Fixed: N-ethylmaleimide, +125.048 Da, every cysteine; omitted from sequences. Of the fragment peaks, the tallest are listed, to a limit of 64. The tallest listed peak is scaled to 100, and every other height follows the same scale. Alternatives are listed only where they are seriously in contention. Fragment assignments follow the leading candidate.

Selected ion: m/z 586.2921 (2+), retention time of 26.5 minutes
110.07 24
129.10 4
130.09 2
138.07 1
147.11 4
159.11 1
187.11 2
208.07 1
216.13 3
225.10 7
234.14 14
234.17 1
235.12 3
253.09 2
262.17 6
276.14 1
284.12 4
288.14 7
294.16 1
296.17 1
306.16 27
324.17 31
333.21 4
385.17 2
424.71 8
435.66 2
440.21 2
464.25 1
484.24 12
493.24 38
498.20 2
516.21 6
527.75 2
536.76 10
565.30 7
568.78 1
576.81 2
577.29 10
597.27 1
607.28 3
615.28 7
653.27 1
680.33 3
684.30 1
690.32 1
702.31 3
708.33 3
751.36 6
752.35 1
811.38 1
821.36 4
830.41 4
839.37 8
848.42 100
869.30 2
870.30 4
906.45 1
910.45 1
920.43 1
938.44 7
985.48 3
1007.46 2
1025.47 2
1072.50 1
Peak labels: 110.07 (Imm-H), 129.10 (y1-H2O), 130.09 (y1-NH3), 147.11 (y1), 159.11 (a2), 187.11 (b2), 216.13 (y2-H2O), 225.10 (int(SH)), 234.14 (y2), 235.12 (int(HP)), 284.12 (int(PAD)), 296.17 (a3), 306.16 (b3-H2O), 324.17 (b3), 333.21 (y3), 385.17 (int(PADT)), 424.71 (y8++), 464.25 (y4), 484.24 (y9-H2O++), 493.24 (y9++), 516.21 (int(PADTM)), 527.75 (y10-H2O++), 536.76 (y10++), 565.30 (y5), 577.29 (p-H2O++), 607.28 (b6), 615.28 (int(PADTMV)), 680.33 (y6), 690.32 (b7-H2O), 708.33 (b7), 751.36 (y7), 811.38 (a8), 821.36 (b8-H2O), 830.41 (y8-H2O), 839.37 (b8), 848.42 (y8), 910.45 (a9), 920.43 (b9-H2O), 938.44 (b9), 985.48 (y9), 1007.46 (b10-H2O), 1025.47 (b10), 1072.50 (y10)
Match: VSHPADTMVSK
Assignment confidence: confident, 99%
PTMs: none
Mass error: -0.6 ppm
Matched intensity: 90%
Backbone bonds with an ion: 10 of 10
Precursor neutral mass: 1170.570 Da
Stretches of unproven order: none

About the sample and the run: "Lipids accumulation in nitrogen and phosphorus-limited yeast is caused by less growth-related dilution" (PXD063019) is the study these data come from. The study's record names Yarrowia lipolytica and Rhodotorula toruloides. Conditions of this sample: strain: IFO0880; material: cells; method: label-free data-dependent acquisition, Orbitrap Fusion Lumos. Proteolytic enzyme: trypsin. Ion dissociation was performed by HCD.